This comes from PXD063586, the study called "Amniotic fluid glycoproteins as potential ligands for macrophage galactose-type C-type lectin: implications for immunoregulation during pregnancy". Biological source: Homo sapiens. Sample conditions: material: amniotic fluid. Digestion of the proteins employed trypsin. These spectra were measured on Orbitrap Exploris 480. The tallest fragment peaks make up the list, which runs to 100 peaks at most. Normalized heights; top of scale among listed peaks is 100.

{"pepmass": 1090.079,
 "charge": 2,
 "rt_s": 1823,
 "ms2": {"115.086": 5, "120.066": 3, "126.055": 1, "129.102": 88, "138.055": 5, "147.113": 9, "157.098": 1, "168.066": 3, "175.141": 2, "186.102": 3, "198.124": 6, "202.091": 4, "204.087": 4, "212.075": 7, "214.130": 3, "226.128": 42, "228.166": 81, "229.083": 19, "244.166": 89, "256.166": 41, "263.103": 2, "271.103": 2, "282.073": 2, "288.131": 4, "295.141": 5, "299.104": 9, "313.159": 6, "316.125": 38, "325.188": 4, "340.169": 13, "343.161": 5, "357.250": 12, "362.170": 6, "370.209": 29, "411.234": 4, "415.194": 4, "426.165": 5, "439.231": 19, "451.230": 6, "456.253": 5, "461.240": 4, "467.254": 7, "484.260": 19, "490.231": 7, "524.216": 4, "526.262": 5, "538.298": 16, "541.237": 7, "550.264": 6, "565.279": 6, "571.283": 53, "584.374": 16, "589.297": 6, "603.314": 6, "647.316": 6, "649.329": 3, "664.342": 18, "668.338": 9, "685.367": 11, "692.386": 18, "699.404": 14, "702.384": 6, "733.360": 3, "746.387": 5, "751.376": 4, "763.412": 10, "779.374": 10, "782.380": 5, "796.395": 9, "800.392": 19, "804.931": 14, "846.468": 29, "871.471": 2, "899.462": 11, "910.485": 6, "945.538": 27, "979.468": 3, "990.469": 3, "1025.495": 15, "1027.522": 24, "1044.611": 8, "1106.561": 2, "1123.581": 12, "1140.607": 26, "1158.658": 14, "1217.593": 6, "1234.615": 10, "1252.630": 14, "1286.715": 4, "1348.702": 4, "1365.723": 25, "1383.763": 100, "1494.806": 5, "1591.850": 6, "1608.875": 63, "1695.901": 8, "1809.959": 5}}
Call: [+57.0215]-VVNNSPQPQNVVFDVQIPK [0.85]
Modifications: carbamidomethylation on the N-terminus
Share of listed intensity explained: 60%
Protein match: Inter-alpha-trypsin inhibitor heavy chain H2 (ITIH2, P19823)
Residues: 94-112
Species: Homo sapiens
Precursor neutral mass: 2178.143 Da
Residues the ladder does not order: V15-Q16
Peak annotations: 147.113 -> y1, 244.166 -> y2, 357.250 -> y3, 584.374 -> y5, 699.404 -> y6, 846.468 -> y7, 945.538 -> y8, 1044.611 -> y9, 1158.658 -> y10, 1286.715 -> y11, 1383.763 -> y12, 692.386 -> y12^2+, 1608.875 -> y14, 1695.901 -> y15, 1809.959 -> y16, 157.098 -> b1, 256.166 -> b2, 370.209 -> b3, 571.283 -> b5, 668.338 -> b6, 796.395 -> b7, 1234.615 -> b11, 1494.806 -> y13-17, 1591.850 -> y14-17, 779.374 -> b7-17, 1217.593 -> b11-17, 129.102 -> a1, 263.103 -> internal FD, 316.125 -> internal NNS, 343.161 -> internal DVQ, 362.170 -> internal VFD, 415.194 -> internal VNNS, 439.231 -> internal PQNV, 451.230 -> internal PQPQ, 461.240 -> internal VVFD, 490.231 -> internal FDVQ, 538.298 -> internal PQNVV, 664.342 -> internal PQPQNV, 685.367 -> internal PQNVVF